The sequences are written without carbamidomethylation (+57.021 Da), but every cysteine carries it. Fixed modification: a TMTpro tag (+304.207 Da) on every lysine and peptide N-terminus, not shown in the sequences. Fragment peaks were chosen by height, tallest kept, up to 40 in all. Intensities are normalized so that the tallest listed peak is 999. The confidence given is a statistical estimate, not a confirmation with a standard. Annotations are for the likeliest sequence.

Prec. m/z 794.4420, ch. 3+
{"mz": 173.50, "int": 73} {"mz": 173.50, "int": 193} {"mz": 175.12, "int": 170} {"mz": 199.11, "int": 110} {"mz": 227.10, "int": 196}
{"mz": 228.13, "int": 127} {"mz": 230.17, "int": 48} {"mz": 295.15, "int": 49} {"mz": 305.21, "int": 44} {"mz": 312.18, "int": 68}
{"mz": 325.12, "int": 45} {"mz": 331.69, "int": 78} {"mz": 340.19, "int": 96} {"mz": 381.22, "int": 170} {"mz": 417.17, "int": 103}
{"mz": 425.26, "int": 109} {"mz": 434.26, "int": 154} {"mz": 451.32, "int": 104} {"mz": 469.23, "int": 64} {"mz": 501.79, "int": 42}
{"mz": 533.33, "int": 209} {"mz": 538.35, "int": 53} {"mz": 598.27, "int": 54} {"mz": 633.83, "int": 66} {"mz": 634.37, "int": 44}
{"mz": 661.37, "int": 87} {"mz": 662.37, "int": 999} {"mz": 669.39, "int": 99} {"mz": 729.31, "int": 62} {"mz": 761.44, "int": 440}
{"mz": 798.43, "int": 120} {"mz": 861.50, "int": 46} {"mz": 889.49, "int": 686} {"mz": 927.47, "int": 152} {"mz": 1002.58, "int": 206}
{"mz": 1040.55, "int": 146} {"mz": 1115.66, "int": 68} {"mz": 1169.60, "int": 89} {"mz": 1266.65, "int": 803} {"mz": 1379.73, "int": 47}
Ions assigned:
175.12 y1
312.18 y2
425.26 y3
538.35 y4
669.39 y5
798.43 y6
927.47 y7
1040.55 y8
1169.60 y9
1266.65 y10
633.83 y10++
1379.73 y11
434.26 b1
533.33 b2
662.37 b3
761.44 b4
889.49 b5
1002.58 b6
1115.66 b7
295.15 y2-NH3
634.37 a3
861.50 a5
199.11 int PE-CO
227.10 int PE
228.13 int VQ
340.19 int LPE
469.23 int PELE
598.27 int PELEE
729.31 int PELEEM
305.21 cleaved tag
Top candidate: EVEVQLLPELEEMILHR (99%)
PTMs: only the fixed ones
Measured neutral mass: 2380.304 Da

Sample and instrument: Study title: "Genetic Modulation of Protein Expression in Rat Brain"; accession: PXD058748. Organism(s): Rattus norvegicus. The sample was digested using trypsin. Fragmentation by HCD; spectra measured on Orbitrap Fusion.